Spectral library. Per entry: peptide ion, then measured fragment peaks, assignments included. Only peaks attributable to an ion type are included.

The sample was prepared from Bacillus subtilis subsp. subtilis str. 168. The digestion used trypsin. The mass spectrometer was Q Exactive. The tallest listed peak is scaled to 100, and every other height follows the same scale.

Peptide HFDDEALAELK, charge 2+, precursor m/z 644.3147
110.0718: 100 H immonium | 120.0817: 19 F immonium |
129.1030: 29 y1-H2O | 130.0869: 24 y1-NH3 |
147.1129: 33 y1 | 257.1391: 33 a2 |
260.1990: 23 y2 | 285.1353: 19 b2 |
371.2285: 5 y3-H2O | 460.2786: 9 y4 |
715.2723: 12 b6 | 828.3540: 7 b7 |
899.3826: 8 b8 | 1003.4904: 17 y9 |
1028.4194: 11 b9 | 1150.5542: 12 y10
Match confidence: 99%

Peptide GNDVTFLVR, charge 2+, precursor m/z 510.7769
120.0807: 10 F immonium | 144.0772: 2 a2 |
155.0449: 18 b2-NH3 | 158.0927: 2 y1-NH3 |
172.0715: 39 b2 | 175.1191: 32 y1 |
257.1605: 6 y2-NH3 | 269.0876: 7 b3-H2O |
270.0707: 14 b3-NH3 | 274.1871: 11 y2 |
287.0988: 52 b3 | 362.2079: 5 TFL internal |
370.2445: 5 y3-NH3 | 387.2715: 12 y3 |
534.3397: 32 y4 | 617.3735: 2 y5-H2O |
635.3875: 100 y5 | 734.4524: 23 y6 |
849.4813: 27 y7
Match confidence: 99%